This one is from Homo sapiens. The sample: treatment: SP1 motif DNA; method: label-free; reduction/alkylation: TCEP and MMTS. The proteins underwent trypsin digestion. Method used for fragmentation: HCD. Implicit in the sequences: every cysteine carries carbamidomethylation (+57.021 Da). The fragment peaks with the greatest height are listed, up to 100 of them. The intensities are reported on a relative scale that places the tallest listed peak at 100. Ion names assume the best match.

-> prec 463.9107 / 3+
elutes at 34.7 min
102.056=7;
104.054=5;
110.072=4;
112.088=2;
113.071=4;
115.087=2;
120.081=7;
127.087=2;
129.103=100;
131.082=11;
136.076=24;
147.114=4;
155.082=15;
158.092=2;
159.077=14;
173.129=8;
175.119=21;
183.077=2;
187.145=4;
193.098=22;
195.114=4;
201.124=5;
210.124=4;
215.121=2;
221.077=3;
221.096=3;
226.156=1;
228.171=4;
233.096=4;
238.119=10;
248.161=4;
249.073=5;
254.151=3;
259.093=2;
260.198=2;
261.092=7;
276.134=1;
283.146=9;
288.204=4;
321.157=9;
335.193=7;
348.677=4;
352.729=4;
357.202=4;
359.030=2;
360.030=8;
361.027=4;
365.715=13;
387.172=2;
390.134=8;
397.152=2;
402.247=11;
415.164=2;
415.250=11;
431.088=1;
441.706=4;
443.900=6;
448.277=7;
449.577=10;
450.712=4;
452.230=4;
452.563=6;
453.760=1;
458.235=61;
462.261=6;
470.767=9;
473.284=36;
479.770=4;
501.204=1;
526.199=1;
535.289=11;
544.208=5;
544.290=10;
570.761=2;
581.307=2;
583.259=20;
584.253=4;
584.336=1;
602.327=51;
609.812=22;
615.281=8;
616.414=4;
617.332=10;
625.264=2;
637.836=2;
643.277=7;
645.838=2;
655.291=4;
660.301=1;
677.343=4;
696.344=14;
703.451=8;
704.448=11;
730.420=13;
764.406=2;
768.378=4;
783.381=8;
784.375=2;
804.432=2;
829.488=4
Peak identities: 175.12 = y1, 288.20 = y2, 402.25 = y3, 473.28 = y4, 602.33 = y5, 730.42 = y6, 365.72 = y6++, 829.49 = y7, 415.25 = y7++, 479.77 = y8++, 544.29 = y9++, 609.81 = y10++, 660.30 = b5, 158.09 = y1-NH3, 357.20 = y6-NH3++, 470.77 = y8-H2O++, 535.29 = y9-H2O++, 415.16 = b3-NH3, 544.21 = b4-NH3, 643.28 = b5-NH3, 450.71 = b7-NH3++, 458.24 = prec-NH3+++, 390.13 = MEE internal, 102.06 = immonium E, 104.05 = immonium M, 112.09 = immonium R-NH3
Sequences that fit:
#1 (+43.01)-KMEEVKEANIR	near certain, 99%
PTMs: carbamylation on the N-terminus
Molecular formula: C57H100N18O20S
Calculated monoisotopic mass: 1388.7082 Da
Precursor mass error: +1.5 ppm
Matched intensity: 40%
Backbone bonds with an ion: 10 of 10
Precursor neutral mass: 1388.710 Da
Order not shown by the fragments: none